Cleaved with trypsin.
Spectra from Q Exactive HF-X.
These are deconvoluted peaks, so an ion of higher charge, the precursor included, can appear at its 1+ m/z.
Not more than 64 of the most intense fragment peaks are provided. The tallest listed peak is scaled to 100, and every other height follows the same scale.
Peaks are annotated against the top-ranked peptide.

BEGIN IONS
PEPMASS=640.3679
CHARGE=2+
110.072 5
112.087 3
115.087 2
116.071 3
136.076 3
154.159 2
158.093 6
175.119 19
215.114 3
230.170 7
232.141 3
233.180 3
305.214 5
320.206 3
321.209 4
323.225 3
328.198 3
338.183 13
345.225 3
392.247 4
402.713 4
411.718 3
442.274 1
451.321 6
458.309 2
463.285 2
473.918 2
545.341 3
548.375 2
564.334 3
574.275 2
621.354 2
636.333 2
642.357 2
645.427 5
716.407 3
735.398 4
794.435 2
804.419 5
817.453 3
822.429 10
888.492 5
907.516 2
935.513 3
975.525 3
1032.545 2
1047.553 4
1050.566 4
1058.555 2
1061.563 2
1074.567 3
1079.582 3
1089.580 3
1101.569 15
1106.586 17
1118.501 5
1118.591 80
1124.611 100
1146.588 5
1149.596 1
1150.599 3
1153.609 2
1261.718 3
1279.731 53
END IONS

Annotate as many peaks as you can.
175.119  y1
232.141  y2
345.225  y3
458.309  y4
545.341  y5
716.407  y7
817.453  y8
888.492  y9
392.247  b1
463.285  b2
564.334  b3
621.354  b4
735.398  b5
822.429  b6
935.513  b7
158.093  y1-NH3
215.114  y2-NH3
328.198  y3-NH3
642.357  y6-NH3
804.419  b6-H2O
794.435  a6
907.516  a7
1279.731  p
112.087  immonium R-NH3
305.214  intact tag

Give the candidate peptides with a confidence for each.
[TMTpro]-SATGNSILGR, probability 0.99

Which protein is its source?
GTPase IMAP family member 4 (GIMAP4, Q9NUV9), residues 44 to 53 (other genes whose proteins hold it: 1).

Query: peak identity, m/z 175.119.
The identity of the m/z 175.119 peak is y1: the last residue (R), charge 1+.

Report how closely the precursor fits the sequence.
Expected m/z 640.3681; deviation -0.3 ppm.

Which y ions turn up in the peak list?
y1, y2, y3, y4, y5, y7, y8 and y9.